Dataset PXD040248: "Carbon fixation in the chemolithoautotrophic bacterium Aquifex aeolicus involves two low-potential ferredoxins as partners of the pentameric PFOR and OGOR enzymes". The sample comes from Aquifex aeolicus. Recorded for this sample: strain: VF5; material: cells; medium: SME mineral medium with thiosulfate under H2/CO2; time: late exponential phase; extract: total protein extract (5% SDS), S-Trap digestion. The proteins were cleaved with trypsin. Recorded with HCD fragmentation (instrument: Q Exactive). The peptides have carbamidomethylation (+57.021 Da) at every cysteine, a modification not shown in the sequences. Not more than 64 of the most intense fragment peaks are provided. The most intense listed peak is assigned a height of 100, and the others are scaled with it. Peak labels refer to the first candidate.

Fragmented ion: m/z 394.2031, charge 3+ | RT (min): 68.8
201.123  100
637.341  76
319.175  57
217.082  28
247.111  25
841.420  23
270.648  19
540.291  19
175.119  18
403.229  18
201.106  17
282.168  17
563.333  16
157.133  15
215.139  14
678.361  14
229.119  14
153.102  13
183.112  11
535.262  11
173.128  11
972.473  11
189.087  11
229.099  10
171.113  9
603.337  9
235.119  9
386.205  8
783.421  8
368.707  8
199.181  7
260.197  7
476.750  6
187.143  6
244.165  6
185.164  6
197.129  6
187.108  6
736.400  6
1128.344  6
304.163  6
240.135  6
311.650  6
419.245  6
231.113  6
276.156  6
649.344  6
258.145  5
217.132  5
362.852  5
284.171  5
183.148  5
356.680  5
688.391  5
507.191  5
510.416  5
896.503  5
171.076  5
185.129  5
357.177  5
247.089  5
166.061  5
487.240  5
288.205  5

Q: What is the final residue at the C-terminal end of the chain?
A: The residue is arginine (R).

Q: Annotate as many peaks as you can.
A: 175.119 y1 | 304.163 y2 | 403.229 y3 | 540.291 y4 | 270.648 y4++ | 637.341 y5 | 319.175 y5++ | 368.707 y6++ | 476.750 y8++ | 229.119 b2 | 386.205 y3-NH3 | 201.123 a2 | 187.143 int. LT-CO | 189.087 int. TD-CO | 197.129 int. VP | 215.139 int. LT | 217.082 int. TD | 235.119 int. PH

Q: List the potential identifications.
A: DLTDVPHVER [0.99]